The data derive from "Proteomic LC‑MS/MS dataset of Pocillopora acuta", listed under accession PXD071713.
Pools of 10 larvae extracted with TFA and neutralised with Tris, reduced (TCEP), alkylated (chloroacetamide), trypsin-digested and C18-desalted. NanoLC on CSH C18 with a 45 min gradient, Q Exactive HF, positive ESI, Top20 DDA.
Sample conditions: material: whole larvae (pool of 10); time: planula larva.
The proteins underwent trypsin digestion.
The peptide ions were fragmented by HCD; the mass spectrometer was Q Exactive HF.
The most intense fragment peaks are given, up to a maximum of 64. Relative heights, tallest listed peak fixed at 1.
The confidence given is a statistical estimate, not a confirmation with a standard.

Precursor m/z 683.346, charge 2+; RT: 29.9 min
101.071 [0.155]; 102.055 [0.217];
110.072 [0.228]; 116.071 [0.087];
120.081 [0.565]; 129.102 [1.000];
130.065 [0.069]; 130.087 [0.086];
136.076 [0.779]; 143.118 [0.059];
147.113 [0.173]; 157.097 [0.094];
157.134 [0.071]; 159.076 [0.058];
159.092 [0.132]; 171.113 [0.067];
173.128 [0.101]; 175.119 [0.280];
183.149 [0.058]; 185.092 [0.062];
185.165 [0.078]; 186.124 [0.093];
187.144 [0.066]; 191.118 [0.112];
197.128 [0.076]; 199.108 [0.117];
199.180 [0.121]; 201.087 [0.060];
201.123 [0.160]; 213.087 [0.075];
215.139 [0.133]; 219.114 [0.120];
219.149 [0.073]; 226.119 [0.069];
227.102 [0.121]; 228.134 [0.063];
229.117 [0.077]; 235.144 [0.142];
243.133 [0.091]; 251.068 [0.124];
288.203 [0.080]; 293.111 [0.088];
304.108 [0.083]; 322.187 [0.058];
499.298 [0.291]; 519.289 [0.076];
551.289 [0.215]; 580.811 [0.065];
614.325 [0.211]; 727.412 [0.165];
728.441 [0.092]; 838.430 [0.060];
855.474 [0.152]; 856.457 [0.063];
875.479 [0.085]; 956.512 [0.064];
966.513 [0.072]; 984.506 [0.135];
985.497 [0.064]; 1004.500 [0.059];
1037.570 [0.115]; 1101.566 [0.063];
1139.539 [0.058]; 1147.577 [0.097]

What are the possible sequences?
FAYEQIDGPGIR
Estimated confidence: 99%

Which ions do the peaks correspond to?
{"immonium Y": 136.076, "immonium F": 120.081, "y5": 499.298, "y1": 175.119, "immonium E": 102.055, "y6": 614.325, "y7": 727.412, "immonium Q": 101.071, "y8": 855.474, "y9": 984.506, "b2": 219.114, "a2": 191.118, "y10": 1147.577, "y2": 288.203}

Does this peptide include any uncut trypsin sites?
Missed sites: 0.